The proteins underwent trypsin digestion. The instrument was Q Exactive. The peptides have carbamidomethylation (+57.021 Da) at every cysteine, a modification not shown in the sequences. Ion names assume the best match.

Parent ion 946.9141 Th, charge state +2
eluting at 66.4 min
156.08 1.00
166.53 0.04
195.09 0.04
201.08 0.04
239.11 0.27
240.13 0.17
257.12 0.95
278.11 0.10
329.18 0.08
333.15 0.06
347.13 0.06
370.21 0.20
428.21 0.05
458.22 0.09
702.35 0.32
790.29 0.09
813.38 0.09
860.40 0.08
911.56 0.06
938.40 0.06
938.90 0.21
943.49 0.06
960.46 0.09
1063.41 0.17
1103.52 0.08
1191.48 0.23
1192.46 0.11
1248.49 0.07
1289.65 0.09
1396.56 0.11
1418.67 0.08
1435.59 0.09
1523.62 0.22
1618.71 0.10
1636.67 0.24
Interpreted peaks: 156.08 y1 | 257.12 y2 | 370.21 y3 | 702.35 y6 | 943.49 y8 | 1103.52 y9 | 1435.59 y12 | 329.18 b3 | 458.22 b4 | 790.29 b7 | 1063.41 b9 | 1191.48 b10 | 1248.49 b11 | 1523.62 b13 | 1636.67 b14 | 239.11 y2-H2O | 813.38 y7-NH3 | 240.13 b2-H2O | 1618.71 b14-H2O | 938.40 precursor-NH3(2+) | 201.08 int(EA) | 333.15 int(QGF)
Ranking:
#1 KEAEGCDCLQGFQLTH, near certain, 99%
Chemical formula: C78H121N23O28S2
Cleavages seen: 10 of 15
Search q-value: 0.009
Neutral mass: 1891.814 Da
Termini: one end was not made by the enzyme
Order not fixed by the main ion series: K1-A3, G5-D7, F12-Q13